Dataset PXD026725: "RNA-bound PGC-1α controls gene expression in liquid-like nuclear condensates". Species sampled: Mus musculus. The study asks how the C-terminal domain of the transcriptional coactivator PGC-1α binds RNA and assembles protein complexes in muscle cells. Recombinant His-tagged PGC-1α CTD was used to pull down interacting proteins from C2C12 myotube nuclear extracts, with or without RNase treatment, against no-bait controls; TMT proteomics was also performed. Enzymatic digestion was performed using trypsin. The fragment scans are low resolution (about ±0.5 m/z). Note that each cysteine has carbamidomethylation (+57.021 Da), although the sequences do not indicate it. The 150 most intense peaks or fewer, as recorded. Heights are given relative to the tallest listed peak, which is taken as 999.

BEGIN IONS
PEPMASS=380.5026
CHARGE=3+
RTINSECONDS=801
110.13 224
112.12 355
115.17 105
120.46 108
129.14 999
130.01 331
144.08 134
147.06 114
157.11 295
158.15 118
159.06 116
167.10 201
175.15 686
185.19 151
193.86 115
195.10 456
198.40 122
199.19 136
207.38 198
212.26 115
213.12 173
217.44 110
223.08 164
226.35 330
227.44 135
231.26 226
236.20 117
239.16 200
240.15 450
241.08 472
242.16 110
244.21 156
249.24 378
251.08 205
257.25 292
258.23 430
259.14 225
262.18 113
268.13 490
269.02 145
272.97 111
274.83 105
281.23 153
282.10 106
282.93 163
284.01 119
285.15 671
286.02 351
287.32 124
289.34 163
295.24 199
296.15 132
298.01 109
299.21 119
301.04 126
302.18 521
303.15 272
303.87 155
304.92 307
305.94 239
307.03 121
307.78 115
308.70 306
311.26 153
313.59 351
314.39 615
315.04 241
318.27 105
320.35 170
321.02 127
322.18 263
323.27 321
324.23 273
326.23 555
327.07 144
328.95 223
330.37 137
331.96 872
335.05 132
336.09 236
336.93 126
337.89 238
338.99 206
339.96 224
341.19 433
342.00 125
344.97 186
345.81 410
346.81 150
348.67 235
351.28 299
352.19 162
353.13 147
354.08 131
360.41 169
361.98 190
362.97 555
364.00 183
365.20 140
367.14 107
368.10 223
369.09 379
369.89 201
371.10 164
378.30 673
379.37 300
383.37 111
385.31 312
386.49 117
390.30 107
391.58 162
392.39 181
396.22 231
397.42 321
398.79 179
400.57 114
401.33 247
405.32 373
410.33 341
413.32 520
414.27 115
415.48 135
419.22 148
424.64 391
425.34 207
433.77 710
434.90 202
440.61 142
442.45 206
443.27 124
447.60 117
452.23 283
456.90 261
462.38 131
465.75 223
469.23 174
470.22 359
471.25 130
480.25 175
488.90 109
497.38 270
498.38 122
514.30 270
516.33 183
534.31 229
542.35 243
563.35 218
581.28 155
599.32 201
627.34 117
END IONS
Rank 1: QQEEM[+15.9949]M[+15.9949]RR (prob. 90%)
Formula: C42H74N16O17S2
Intensity explained: 8%
Bonds covered: 4 of 7
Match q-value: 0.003
Taxon: Mus musculus
Interpreted peaks:
| m/z | ion |
|---|---|
| 175.15 | y1 |
| 258.23 | b4(2+) |
| 313.59 | y4(2+) |
| 331.96 | b5(2+) |
| 405.32 | b6(2+) |